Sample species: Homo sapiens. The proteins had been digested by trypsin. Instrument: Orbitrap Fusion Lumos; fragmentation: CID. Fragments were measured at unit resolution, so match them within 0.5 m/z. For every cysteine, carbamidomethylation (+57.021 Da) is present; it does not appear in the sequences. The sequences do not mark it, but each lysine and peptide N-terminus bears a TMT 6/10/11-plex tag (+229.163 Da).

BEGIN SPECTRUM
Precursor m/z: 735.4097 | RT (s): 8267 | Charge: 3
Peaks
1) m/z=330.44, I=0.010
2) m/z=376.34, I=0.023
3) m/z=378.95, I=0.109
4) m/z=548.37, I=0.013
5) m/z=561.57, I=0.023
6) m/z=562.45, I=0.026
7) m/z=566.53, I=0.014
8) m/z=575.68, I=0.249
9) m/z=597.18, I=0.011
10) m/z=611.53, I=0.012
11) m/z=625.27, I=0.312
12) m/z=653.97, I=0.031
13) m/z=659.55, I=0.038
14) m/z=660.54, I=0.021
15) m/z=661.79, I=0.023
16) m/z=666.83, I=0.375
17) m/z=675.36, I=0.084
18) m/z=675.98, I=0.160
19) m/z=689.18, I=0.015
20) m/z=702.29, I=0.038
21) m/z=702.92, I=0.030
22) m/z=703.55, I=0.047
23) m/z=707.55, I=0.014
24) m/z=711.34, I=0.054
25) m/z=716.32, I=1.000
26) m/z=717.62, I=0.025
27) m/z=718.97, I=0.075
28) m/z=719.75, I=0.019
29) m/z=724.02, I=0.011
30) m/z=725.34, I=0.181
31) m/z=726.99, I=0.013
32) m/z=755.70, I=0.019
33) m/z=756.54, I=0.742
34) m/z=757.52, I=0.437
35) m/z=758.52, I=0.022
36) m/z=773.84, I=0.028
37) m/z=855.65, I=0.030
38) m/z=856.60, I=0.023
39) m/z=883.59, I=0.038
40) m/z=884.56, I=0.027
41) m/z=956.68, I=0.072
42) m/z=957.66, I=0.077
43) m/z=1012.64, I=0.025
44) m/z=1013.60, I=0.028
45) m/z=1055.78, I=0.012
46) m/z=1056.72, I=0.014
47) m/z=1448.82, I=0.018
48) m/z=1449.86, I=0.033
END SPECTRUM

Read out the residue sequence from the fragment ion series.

With m/z 735.4097 and charge 3+, the precursor has a neutral mass of 2203.207 Da.

y series, C-terminal residue first, counted from water plus a proton (19.018):
y1 376.34: +357.32 = K(+229.16)
y2 562.45: +186.11 = W
y3 659.55: +97.10 = P
y4 756.54: +96.99 = P
y5 855.65: +99.11 = V
y6 956.68: +101.03 = T
y7 1055.78: +99.10 = V
Delta mass, final y ion to intact peptide (MH+): 1148.43 = a stretch of undetermined residues

b series, read from the N-terminus, starting from a proton (1.007):
b ion 883.59: +882.58 = a stretch of undetermined residues
b ion 1012.64: +129.05 = E
b ion 1448.82: +436.18 = a stretch of undetermined residues

The complement of y 1055.78 lies 136.80 from b 1012.64: H

From these steps alone: <882.58>EHVTVPPWK.

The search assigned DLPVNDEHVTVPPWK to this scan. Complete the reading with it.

[TMT6plex]-DLPVND weighs 882.465, for the gap of 882.58.
Peptide mass: 2203.204 Da (calculated).

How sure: very strong, 99%
Fragment assignments:
716.32	b11-H2O++ or b11-NH3++
756.54	y4+
757.52	y4+ M+1
666.83	b10-H2O++ or b10-NH3++
625.27	b9++
575.68	b8++
725.34	b11++
378.95	y4++
675.36	b10++
718.97	y10++
956.68	y6+
883.59	b6+
659.55	y3+
855.65	y5+
884.56	b6+ M+1
562.45	y2+
1012.64	b7+
376.34	y1+
660.54	y3+ M+1
1448.82	b11+
1055.78	y7+